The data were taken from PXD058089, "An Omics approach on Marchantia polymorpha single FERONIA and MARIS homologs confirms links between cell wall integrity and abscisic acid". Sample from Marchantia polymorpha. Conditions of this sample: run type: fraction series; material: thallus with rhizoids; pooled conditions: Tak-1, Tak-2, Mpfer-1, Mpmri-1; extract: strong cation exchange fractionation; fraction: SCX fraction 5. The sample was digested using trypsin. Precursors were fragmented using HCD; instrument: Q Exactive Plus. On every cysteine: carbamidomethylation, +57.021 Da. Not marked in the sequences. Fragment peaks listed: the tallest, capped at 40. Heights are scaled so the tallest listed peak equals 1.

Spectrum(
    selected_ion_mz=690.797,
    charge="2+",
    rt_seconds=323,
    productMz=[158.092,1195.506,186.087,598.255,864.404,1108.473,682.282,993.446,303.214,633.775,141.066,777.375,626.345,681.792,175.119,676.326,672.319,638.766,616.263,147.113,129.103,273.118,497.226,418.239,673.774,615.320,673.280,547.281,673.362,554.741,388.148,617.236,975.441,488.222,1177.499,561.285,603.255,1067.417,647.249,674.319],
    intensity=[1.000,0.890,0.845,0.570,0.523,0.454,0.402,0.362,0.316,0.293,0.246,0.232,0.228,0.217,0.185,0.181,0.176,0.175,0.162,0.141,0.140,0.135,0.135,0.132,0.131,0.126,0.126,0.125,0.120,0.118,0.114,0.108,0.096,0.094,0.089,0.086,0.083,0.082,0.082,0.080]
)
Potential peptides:
1. NASDESTEEDRK, probability 99%
Theoretical neutral mass: 1379.5801 Da; Cleavages seen: 11 of 11; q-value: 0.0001; Observed mass: 1379.579 Da
Fragment matches: 129.103: y1-H2O; 147.113: y1; 158.092: a2; 186.087: b2; 273.118: b3; 303.214: y2; 388.148: b4; 418.239: y3; 488.222: y8-H2O(2+); 497.226: y8(2+); 547.281: y4; 554.741: y9(2+); 598.255: y10(2+); 633.775: y11(2+); 676.326: y5; 681.792: parent-H2O(2+); 682.282: parent-NH3(2+); 777.375: y6; 864.404: y7; 975.441: y8-H2O; 993.446: y8; 1108.473: y9; 1177.499: y10-H2O; 1195.506: y10